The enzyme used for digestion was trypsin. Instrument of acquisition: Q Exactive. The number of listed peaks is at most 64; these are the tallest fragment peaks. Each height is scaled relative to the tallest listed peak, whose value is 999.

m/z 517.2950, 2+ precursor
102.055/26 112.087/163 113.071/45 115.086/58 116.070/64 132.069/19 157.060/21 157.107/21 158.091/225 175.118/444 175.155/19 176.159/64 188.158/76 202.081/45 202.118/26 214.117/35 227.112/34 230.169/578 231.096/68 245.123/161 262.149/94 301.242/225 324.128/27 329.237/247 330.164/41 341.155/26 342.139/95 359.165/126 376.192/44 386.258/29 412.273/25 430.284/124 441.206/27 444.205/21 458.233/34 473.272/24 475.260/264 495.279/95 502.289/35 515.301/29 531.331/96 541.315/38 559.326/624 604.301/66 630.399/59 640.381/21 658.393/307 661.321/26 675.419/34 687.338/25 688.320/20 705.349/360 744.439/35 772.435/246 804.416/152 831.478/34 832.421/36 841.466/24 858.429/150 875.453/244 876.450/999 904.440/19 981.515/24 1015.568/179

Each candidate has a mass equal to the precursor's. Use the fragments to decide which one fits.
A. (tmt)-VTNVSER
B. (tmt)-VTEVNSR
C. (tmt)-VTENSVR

Selected: B, (tmt)-VTEVNSR. Matched b and y fragment ions: 5 for A, 11 for B and 7 for C.

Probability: 99%
Annotation:
102.055 → immonium E
112.087 → immonium R-NH3
157.107 → y1-H2O
158.091 → y1-NH3
175.118 → y1
202.081 → int NS
214.117 → int VN
230.169 → cleaved tag
231.096 → int TE
245.123 → y2-NH3
262.149 → y2
301.242 → a1
329.237 → b1
330.164 → int TEV
359.165 → y3-NH3
376.192 → y3
412.273 → b2-H2O
430.284 → b2
444.205 → int TEVN
458.233 → y4-NH3
475.260 → y4
531.331 → a3
541.315 → b3-H2O
559.326 → b3
604.301 → y5
630.399 → a4
640.381 → b4-H2O
658.393 → b4
687.338 → y6-H2O
688.320 → y6-NH3
705.349 → y6
744.439 → a5
772.435 → b5